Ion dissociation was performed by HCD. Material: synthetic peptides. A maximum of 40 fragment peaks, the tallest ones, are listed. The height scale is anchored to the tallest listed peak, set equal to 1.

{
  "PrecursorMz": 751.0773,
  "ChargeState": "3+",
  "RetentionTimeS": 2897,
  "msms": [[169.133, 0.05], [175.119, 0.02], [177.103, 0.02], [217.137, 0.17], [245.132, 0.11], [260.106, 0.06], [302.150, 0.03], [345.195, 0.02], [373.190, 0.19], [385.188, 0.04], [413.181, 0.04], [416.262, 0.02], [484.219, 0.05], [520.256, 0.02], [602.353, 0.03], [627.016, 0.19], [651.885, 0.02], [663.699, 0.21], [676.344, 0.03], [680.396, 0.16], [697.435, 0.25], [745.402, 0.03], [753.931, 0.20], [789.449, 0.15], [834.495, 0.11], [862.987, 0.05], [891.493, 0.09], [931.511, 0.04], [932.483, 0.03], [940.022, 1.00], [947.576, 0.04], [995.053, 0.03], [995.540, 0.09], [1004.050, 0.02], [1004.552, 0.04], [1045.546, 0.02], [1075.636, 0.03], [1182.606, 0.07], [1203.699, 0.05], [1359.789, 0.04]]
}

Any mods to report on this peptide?
The answer is no.

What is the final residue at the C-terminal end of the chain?
R (arginine).

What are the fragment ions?
175.119 (y1) | 217.137 (a2) | 245.132 (b2) | 260.106 (int MQ) | 302.150 (int PGF) | 345.195 (a3) | 373.190 (b3) | 416.262 (y3) | 520.256 (int PGFAF) | 602.353 (y10++) | 627.016 (y17+++) | 651.885 (y11++) | 680.396 (y12++) | 697.435 (y6) | 745.402 (precursor-NH3+++) | 753.931 (y13++) | 789.449 (y14++) | 834.495 (y7) | 862.987 (y15++) | 891.493 (y16++) | 931.511 (y17-NH3++) | 940.022 (y17++) | 947.576 (y8) | 995.540 (y18-NH3++) | 1004.050 (y18++) | 1004.552 (y18++ M+1) | 1075.636 (y9) | 1203.699 (y10) | 1359.789 (y12)

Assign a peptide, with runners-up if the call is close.
IMQPGFAFGVQQLHPALIQR
Conf.: firm
Competing matches: none